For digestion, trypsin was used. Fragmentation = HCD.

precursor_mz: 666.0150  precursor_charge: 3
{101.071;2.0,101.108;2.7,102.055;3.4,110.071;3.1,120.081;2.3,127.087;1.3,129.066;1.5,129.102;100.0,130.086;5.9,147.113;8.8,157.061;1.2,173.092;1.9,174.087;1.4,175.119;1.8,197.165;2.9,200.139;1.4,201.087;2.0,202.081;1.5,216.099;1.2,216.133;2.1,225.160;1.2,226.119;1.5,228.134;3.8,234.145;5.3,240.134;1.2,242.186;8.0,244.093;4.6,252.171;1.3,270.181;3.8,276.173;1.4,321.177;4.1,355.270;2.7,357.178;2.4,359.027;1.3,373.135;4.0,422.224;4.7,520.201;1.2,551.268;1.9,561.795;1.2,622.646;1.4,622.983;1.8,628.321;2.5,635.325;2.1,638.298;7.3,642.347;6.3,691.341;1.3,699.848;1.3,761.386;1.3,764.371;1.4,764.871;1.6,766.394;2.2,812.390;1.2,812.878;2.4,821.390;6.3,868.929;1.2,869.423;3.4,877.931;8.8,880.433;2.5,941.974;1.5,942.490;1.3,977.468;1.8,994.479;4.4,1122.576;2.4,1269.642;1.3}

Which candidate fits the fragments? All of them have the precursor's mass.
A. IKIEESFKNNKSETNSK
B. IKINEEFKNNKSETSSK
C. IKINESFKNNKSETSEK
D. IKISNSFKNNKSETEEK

Answer: B, IKINEEFKNNKSETSSK. Looking at matched b and y ions, we get 7 for A, 20 for B, 8 for C and 6 for D.

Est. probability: 99%
Assigned peaks:
101.108 → imm K
102.055 → imm E
120.081 → imm F
129.102 → y1-H2O
130.086 → y1-NH3
147.113 → y1
216.133 → y2-H2O
225.160 → b2-NH3
234.145 → y2
242.186 → b2
321.177 → y3
355.270 → b3
357.178 → internal INE
373.135 → internal NEE
422.224 → y4
520.201 → internal NEEF
551.268 → y5
561.795 → y10^2+
628.321 → y16^3+
635.325 → y11^2+
638.298 → y6
699.848 → y12^2+
764.371 → y13^2+
764.871 → y13^2+ isotope
766.394 → y7
812.390 → y14-H2O^2+
812.878 → y14-NH3^2+
821.390 → y14^2+
868.929 → y15-H2O^2+
869.423 → y15-NH3^2+
877.931 → y15^2+
880.433 → y8
941.974 → y16^2+
994.479 → y9
1122.576 → y10
1269.642 → y11